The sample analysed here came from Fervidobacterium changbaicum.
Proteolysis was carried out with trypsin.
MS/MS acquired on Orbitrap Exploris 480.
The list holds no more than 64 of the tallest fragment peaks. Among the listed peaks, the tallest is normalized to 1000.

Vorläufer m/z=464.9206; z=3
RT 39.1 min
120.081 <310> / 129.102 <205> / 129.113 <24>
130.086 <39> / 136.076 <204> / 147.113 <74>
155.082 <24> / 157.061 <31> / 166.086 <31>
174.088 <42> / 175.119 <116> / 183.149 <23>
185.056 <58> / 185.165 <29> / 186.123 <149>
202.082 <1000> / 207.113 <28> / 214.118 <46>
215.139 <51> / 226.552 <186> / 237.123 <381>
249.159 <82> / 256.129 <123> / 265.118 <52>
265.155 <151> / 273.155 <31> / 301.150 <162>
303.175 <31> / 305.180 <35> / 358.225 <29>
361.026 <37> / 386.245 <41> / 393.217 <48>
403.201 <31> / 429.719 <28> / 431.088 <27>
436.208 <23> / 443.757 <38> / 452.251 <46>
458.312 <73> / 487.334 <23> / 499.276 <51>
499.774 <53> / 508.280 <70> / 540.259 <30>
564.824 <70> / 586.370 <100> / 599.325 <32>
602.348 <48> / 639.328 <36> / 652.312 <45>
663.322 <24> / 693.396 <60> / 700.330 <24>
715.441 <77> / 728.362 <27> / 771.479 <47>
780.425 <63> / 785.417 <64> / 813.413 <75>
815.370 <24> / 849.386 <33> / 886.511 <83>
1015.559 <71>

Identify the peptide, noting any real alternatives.
TYIEDGKQGILR
Probability correct: 99%

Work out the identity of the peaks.
129.113 [immonium R], 136.076 [immonium Y], 175.119 [y1], 237.123 [a2], 265.118 [b2], 301.150 [int DGK], 386.245 [y7++], 443.757 [y8++], 458.312 [y4], 499.276 [y9-H2O++], 499.774 [y9-NH3++], 508.280 [y9++], 564.824 [y10++], 586.370 [y5], 771.479 [y7], 886.511 [y8], 1015.559 [y9]

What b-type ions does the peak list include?
b2.